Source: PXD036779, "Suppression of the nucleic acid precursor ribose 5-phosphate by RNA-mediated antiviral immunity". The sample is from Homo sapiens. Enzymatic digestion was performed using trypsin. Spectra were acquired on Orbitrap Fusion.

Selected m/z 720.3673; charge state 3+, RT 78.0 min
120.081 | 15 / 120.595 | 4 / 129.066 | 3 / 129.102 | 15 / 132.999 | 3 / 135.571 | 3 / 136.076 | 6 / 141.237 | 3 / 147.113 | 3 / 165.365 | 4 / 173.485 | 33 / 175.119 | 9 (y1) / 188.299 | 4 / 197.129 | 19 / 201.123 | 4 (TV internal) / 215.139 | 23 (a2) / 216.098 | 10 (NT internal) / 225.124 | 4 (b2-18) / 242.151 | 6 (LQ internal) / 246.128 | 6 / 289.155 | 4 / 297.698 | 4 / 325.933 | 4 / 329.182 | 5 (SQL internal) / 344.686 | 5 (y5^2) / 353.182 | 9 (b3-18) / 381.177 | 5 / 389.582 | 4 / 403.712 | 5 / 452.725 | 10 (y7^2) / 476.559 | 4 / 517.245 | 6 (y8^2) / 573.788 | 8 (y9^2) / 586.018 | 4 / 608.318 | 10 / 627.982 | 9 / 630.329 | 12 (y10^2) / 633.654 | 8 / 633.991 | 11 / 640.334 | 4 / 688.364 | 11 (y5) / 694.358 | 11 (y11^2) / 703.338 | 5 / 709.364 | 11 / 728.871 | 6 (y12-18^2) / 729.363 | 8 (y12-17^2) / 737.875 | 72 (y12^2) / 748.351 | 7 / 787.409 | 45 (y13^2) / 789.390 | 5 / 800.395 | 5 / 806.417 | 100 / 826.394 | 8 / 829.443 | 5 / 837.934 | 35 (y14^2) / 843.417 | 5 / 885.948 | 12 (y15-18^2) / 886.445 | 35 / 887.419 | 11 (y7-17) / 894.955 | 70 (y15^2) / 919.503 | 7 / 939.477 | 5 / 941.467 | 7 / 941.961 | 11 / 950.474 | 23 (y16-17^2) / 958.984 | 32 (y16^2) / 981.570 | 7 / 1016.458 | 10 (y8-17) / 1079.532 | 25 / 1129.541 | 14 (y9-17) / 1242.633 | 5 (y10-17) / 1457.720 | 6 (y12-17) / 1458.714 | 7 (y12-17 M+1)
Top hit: ELQNTVSQLLESEGWNRR
How sure: 0.99
Monoisotopic mass: 2158.0767 Da | Precursor mass error: +1.6 ppm | Intensity explained: 52% | Protein: tRNA methyltransferase 10 homolog C (TRMT10C, Q7L0Y3) | Taxon: Homo sapiens | Observed mass: 2158.080 Da | Order taken from the database: E1-L2, S12-E13, G14-R17